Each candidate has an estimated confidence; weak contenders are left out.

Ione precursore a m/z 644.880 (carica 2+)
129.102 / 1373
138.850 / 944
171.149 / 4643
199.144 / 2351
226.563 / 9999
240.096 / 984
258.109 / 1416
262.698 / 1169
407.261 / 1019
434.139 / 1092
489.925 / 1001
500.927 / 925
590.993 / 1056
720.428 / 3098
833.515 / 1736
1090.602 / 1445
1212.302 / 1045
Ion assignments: 171.15 (a2); 720.43 (y6); 199.14 (b2); 833.52 (y7); 1090.60 (y9); 258.11 (int. EQ); 129.10 (y1-H2O); 407.26 (y3); 240.10 (int. EQ-H2O)
Proposed sequence: VVEQIAEIFLK
ID confidence: 90%
PTMs: none
Molecular formula: C61H101N13O17
Calculated mass: 1287.7438 Da
Cleavages seen: 4 of 10
From protein: Peptide/nickel transport system substrate-binding protein (SAMN02745226_00400, A0A1M7S0J8)
Protein positions: 494-504
Protein's organism: Fervidobacterium gondwanense
Observed mass: 1287.745 Da

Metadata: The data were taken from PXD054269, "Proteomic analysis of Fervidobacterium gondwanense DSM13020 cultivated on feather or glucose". The origin of the sample is Fervidobacterium gondwanense DSM 13020. Conditions of this sample: strain: DSM 13020; genome: CP126501. enzyme=trypsin. These spectra were measured on Orbitrap Exploris 480.